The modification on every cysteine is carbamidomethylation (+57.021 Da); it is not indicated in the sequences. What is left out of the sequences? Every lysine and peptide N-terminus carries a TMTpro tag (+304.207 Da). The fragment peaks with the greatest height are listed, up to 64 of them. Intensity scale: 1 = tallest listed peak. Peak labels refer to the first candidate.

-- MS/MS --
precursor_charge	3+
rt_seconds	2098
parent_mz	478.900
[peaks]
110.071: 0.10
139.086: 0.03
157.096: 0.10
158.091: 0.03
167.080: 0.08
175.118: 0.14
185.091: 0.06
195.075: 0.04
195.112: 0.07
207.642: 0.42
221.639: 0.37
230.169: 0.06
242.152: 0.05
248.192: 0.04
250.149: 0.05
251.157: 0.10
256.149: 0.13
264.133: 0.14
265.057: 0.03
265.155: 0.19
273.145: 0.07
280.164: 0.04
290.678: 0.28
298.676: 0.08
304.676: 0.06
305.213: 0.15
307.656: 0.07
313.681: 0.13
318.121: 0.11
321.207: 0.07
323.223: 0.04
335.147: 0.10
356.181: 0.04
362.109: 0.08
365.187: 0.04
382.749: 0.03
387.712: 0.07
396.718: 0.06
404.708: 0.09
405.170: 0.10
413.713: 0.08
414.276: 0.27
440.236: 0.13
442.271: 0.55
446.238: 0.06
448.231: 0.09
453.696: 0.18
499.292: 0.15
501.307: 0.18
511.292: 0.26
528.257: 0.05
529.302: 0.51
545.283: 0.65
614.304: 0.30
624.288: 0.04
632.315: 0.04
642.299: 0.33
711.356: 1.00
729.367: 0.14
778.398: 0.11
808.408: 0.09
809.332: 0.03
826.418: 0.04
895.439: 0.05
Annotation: 175.118 (y1 +R), 335.147 (y2 +C), 448.231 (y3 +L), 545.283 (y4 +P), 273.145 (y4(2+)), 809.332 (y6 +PS(+79.97)), 405.170 (y6(2+)), 453.696 (y7(2+) +P), 442.271 (b1 +H), 221.639 (b1(2+)), 529.302 (b2 +S), 265.155 (b2(2+)), 313.681 (b3(2+) +P), 158.091 (y1-17), 318.121 (y2-17), 528.257 (y4-17), 614.304 (y5-98), 307.656 (y5-98(2+)), 711.356 (y6-98), 356.181 (y6-98(2+)), 808.408 (y7-98), 404.708 (y7-98(2+)), 895.439 (y8-98), 511.292 (b2-18), 256.149 (b2-18(2+)), 304.676 (b3-18(2+)), 396.718 (b5-98(2+)), 414.276 (a1), 501.307 (a2), 446.238 (precursor-98(3+)), 157.096 (internal SP-28), 167.080 (internal SP-18), 185.091 (internal SP), 195.112 (internal PP), 265.057 (internal PS(+79.97)), 362.109 (internal PPS(+79.97)), 110.071 (imm(H)), 305.213 (intact tag)
Proposed peptides: {"HSPPS(+79.97)PLCR": "99%"}
Formula: C52[13C]7H97N16[15N]2O19PS | Calculated mass: 1433.6811 Da | Bond coverage: 7 of 8 | Observed mass: 1433.678 Da | Residues whose order the peaks leave open: P4-S5

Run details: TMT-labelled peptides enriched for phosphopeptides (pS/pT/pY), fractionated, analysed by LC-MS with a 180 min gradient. The sample: fraction: 6. Peptides were generated by digestion with trypsin. Fragmentation mode: HCD.